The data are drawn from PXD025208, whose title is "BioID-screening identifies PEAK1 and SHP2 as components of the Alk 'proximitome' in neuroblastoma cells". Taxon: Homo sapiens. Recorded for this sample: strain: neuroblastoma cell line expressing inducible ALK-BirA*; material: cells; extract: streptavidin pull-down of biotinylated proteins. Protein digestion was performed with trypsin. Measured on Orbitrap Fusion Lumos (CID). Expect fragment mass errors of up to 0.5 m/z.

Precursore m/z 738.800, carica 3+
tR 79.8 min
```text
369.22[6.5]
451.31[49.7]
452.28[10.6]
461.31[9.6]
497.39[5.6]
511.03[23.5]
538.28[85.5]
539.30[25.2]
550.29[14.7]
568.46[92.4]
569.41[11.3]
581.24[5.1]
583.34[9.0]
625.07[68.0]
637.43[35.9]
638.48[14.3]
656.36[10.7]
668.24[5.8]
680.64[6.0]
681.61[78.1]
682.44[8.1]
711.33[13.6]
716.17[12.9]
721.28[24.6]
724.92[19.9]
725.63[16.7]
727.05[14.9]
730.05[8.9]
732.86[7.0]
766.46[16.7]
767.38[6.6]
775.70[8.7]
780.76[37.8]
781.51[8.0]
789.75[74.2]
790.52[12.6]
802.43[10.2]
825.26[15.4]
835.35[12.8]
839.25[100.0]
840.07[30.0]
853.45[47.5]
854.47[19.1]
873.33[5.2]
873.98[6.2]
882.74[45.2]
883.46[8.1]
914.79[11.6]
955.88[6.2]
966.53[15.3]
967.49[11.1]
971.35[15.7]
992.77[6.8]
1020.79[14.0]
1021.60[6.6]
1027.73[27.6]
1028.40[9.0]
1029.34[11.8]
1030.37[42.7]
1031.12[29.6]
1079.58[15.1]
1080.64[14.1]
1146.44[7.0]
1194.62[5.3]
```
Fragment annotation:
y1 451.31
y2 538.28
y3 637.43
y4 766.46
y5 853.45
y6 966.53
y7 1079.58
y8 1194.62
b1^2 369.22
b3^2 461.31
b4 1020.79
b4^2 511.03
b5^2 568.46
b6^2 625.07
b7^2 681.61
b8^2 724.92
b9^2 789.75
b10^2 839.25
b11^2 882.74
b8-18^2 716.17
a4 992.77
precursor-18^3 732.86
y1 13C 452.28
y2 13C 539.30
y3 13C 638.48
y4 13C 767.38
y5 13C 854.47
y6 13C 967.49
b4 13C 1021.60
Peptide call: [TMTpro]-K[TMTpro]ALVDILSEVSK[TMTpro]
Chance of being right: 99%
Also possible: none in contention
Modifications: a TMTpro tag on the N-terminus, a TMTpro tag on K1 and a TMTpro tag on K12
Share of listed intensity explained: 66%
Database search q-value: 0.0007
Measured neutral mass: 2213.378 Da
Residues the ladder does not order: A2-L3